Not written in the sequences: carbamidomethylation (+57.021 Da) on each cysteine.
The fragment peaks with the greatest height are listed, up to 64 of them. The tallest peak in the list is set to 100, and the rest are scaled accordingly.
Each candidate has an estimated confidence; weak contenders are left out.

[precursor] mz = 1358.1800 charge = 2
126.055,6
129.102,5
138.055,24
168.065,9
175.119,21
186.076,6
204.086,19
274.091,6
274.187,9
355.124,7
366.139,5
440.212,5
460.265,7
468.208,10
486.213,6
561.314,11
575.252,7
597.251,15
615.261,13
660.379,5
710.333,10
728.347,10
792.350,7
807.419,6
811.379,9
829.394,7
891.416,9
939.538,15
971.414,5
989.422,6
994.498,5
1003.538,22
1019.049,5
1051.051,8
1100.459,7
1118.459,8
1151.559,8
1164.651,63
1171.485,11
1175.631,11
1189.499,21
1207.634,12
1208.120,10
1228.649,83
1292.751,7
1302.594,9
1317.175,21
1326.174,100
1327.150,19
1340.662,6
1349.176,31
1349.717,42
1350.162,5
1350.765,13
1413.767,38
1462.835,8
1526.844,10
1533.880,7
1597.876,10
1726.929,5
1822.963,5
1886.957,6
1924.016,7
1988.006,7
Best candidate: EGDALELTCEAIGKPQPVM(ox)VTWVR
Est. probability: 99%
Modifications: oxidation on M19; Theoretical neutral mass: 2714.3408 Da; Precursor error: +1.7 ppm; Intensity explained: 74%; Bond coverage: 17 of 23; Protein match: Cell adhesion molecule 1 (CADM1, Q9BY67); Protein positions: 259-282; Species: Homo sapiens; Neutral mass: 2714.345 Da
Annotated peaks: 175.119 y1 | 274.187 y2 | 355.124 b4-H2O | 460.265 y3 | 468.208 b5-H2O | 486.213 b5 | 561.314 y4 | 597.251 b6-H2O | 615.261 b6 | 660.379 y5 | 710.333 b7-H2O | 728.347 b7 | 807.419 y6 | 811.379 b8-H2O | 829.394 b8 | 939.538 y8-CH4SO | 971.414 b9-H2O | 989.422 b9 | 994.498 y17²⁺ | 1003.538 y8 | 1019.049 y18-CH4SO²⁺ | 1051.051 y18²⁺ | 1100.459 b10-H2O | 1118.459 b10 | 1164.651 y10-CH4SO | 1171.485 b11-H2O | 1175.631 y21-CH4SO²⁺ | 1189.499 b11 | 1207.634 y21²⁺ | 1228.649 y10 | 1292.751 y11-CH4SO | 1302.594 b12 | 1326.174 prec-CH4SO²⁺ | 1349.176 prec-H2O²⁺ | 1413.767 y12 | 1526.844 y13 | 1533.880 y14-CH4SO | 1597.876 y14 | 1726.929 y15 | 1822.963 y16-CH4SO | 1886.957 y16 | 1924.016 y17-CH4SO | 1988.006 y17

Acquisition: Sample: Homo sapiens. The sample: material: urine; clinical group: healthy; extract: protein fraction (ultrafiltration retentate, digested); fraction: fraction 6; method: LC-MS/MS, Q Exactive. Fragmentation mode: HCD.